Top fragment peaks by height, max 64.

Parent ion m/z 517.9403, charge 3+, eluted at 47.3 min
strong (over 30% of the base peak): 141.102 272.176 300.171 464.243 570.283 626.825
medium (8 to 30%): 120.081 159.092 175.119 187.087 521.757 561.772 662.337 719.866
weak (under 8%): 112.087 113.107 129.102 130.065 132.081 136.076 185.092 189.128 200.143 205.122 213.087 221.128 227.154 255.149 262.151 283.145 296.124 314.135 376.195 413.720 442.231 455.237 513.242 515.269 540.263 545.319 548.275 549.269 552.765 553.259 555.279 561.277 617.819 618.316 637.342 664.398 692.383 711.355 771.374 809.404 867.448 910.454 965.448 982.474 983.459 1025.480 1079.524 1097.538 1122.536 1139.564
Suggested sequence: IWIPDTFFRNSR
ID confidence: firm
Modifications: none
Error: -0.2 ppm
Bond coverage: 9 of 11
Precursor neutral mass: 1550.799 Da
Order not shown by the fragments: F7-R9
Fragment assignments: 112.087: immonium R-NH3, 120.081: immonium F, 159.092: immonium W, 175.119: y1, 185.092: int(PD-CO), 213.087: int(PD), 262.151: y2, 272.176: a2, 296.124: int(PDT-H2O), 300.171: b2, 314.135: int(PDT), 376.195: y3, 413.720: y6^2, 455.237: y7-H2O^2, 464.243: y7^2, 513.242: y8-NH3^2, 515.269: y4-NH3, 521.757: y8^2, 561.277: y9-H2O^2, 561.772: y9-NH3^2, 570.283: y9^2, 617.819: y10-H2O^2, 618.316: y10-NH3^2, 626.825: y10^2, 662.337: y5-NH3, 711.355: y11-NH3^2, 719.866: y11^2, 809.404: y6-NH3, 910.454: y7-NH3, 1025.480: y8-NH3, 1122.536: y9-NH3, 1139.564: y9

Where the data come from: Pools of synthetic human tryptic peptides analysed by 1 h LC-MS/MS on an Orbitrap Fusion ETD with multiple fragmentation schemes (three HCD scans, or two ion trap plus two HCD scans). The sample: run type: standard. Method used for fragmentation: HCD. The sample consists of synthetic peptides.